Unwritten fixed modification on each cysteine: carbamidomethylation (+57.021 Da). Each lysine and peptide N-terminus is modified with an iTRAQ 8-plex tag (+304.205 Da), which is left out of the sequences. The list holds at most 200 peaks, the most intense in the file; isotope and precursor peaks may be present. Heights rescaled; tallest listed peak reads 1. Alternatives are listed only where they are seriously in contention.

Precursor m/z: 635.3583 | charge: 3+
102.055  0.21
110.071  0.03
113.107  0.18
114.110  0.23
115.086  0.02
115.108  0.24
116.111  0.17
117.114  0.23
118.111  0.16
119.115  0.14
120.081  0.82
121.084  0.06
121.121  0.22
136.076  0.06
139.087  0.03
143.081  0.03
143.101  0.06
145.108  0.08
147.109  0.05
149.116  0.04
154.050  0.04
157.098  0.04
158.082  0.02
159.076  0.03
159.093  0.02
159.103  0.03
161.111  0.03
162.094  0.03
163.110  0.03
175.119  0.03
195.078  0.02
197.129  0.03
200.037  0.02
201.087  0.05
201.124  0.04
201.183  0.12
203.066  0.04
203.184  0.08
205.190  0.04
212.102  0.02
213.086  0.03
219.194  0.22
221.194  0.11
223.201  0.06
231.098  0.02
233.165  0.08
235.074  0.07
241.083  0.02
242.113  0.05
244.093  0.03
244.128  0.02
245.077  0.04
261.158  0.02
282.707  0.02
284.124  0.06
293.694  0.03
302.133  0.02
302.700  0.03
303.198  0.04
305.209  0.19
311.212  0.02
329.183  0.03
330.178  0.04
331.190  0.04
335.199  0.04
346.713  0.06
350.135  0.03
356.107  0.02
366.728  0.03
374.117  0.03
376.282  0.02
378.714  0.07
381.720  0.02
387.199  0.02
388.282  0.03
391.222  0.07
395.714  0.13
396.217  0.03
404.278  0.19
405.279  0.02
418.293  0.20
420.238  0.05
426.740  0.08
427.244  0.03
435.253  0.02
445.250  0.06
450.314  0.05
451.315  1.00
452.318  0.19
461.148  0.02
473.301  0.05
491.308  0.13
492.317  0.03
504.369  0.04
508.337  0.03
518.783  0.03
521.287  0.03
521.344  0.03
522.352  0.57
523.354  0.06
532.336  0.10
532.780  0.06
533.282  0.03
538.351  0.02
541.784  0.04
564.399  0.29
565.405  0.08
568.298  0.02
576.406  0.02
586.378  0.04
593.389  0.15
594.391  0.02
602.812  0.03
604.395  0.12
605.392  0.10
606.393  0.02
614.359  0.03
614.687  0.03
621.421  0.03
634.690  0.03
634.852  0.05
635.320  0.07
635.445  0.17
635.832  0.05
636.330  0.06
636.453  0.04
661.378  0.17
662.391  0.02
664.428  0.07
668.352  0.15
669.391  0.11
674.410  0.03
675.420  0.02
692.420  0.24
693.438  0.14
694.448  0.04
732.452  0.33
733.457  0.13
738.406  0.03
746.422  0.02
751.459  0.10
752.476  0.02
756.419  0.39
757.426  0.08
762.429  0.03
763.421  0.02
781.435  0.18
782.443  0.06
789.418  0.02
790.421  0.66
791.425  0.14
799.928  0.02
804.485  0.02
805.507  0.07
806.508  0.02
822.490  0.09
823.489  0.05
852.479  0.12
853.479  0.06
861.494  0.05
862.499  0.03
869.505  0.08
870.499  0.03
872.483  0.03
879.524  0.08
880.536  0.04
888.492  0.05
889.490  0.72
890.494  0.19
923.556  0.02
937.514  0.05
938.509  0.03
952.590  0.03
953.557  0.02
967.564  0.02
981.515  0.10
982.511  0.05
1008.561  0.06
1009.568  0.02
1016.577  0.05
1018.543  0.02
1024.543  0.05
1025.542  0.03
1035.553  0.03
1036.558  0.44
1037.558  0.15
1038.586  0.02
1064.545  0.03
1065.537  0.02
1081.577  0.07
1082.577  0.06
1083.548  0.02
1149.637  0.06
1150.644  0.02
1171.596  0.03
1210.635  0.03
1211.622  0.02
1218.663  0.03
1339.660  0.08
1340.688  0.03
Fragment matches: 451.315 is y1+; 522.352 is y2+; 115.108 is reporter ion; 114.110 is reporter ion; 117.114 is reporter ion; 121.121 is reporter ion; 102.055 is imm. E; 452.318 is y1+ 13C; 305.209 is cleaved tag; 781.435 is b4+; 113.107 is reporter ion; 116.111 is reporter ion; 118.111 is reporter ion; 668.352 is b3+; 593.389 is y3+; 119.115 is reporter ion; 852.479 is b5+; 751.459 is y5+; 981.515 is b6+; 822.490 is y6+; 664.428 is y4+; 284.124 is internal AET-H2O; 782.443 is b4+ 13C; 523.354 is y2+ 13C; 853.479 is b5+ 13C; 420.238 is b1+; 982.511 is b6+ 13C; 823.489 is y6+ 13C; 521.287 is b2+; 1064.545 is b7-H2O+; 1035.553 is y8-NH3+; 302.133 is internal AET; 804.485 is y6-H2O+; 594.391 is y3+ 13C; 763.421 is b4-H2O+
Best hit: DTFLAETASAAAK
How sure: 99%
Mods: only the fixed ones | Precursor mass error: +1.0 ppm | Share of listed intensity explained: 31% | Backbone bonds with an ion: 12 of 12 | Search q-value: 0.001 | Protein match: Uncharacterized protein (PHATRDRAFT_47648, B7G4E3) | Protein's organism: Phaeodactylum tricornutum

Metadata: Sample from Phaeodactylum tricornutum. Sample details: material: cells. The proteins underwent trypsin digestion. Source instrument: LTQ Orbitrap Velos.